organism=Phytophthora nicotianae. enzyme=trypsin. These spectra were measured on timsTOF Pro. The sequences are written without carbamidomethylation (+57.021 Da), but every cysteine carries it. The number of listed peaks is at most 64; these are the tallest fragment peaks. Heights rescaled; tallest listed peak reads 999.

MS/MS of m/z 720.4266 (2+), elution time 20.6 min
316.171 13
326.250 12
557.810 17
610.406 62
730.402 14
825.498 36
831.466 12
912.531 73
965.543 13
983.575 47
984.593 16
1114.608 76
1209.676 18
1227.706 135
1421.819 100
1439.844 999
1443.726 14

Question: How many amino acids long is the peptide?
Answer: It contains 13 residues.

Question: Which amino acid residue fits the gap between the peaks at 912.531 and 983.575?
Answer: The gap equals 71.044 and corresponds to alanine (A), which has a residue mass of 71.037.

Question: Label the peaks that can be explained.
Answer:
ion	m/z
y5	610.41
y7	825.50
y8	912.53
y9	983.58
y10	1114.61
y10++	557.81
y11	1227.71
b3	326.25
y9-H2O	965.54
y11-H2O	1209.68
precursor	1439.84
int. IMA	316.17

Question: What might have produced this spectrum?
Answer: LVIMASNTPPLRK
Estimated probability: 0.99

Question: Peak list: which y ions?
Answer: y5, y7, y8, y9, y10 and y11.